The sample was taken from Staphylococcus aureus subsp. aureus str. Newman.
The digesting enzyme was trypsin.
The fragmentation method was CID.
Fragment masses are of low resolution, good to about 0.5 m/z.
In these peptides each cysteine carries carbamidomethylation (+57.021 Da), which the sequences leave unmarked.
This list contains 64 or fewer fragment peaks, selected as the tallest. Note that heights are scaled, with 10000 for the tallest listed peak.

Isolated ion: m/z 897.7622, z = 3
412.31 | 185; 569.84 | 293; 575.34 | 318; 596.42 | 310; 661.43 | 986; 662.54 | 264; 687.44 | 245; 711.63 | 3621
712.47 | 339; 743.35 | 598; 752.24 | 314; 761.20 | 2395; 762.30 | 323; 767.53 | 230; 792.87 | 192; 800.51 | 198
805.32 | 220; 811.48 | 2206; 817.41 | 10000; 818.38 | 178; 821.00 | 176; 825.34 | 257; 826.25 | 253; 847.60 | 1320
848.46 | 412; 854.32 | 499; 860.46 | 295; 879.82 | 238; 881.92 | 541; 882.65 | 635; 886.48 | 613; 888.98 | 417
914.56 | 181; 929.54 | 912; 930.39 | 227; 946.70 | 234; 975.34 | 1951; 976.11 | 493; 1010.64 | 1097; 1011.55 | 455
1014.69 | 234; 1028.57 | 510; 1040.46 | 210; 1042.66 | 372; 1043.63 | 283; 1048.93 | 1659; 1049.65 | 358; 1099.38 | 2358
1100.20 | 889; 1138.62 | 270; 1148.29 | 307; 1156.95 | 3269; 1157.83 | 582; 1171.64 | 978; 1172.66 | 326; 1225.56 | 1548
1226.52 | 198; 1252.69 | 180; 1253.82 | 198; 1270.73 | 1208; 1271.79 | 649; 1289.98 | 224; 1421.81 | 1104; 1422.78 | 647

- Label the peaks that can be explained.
  596.42 is b5, 661.43 is y6, 662.54 is y6 M+1, 711.63 is y12^2+, 743.35 is b6, 761.20 is y13^2+, 800.51 is b7, 811.48 is y21-H2O^3+ or y21-NH3^3+, 817.41 is y21^3+, 847.60 is y7, 848.46 is y7 M+1, 929.54 is b8, 930.39 is b8 M+1, 946.70 is y16^2+, 975.34 is y17^2+, 1010.64 is y8, 1011.55 is y8 M+1, 1042.66 is b9, 1043.63 is b9 M+1, 1048.93 is y18^2+, 1099.38 is y19^2+, 1138.62 is y9, 1156.95 is y20^2+, 1171.64 is b10, 1172.66 is b10 M+1, 1225.56 is y21^2+, 1270.73 is b11, 1271.79 is b11 M+1, 1421.81 is y12, 1422.78 is y12 M+1

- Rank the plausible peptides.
  IEHDTFGEIEVPADKYWGAQTER, probability 99%

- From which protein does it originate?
  Fumarate hydratase class II (fumC, P64172), residues 5 to 27.

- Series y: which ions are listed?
  y6, y7, y8, y9, y12, y13, y16, y17, y18, y19, y20 and y21.

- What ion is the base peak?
  You are looking at y21^3+ at m/z 817.41, which corresponds to the last 21 residues (HDTFGEIEVPADKYWGAQTER), charge 3+.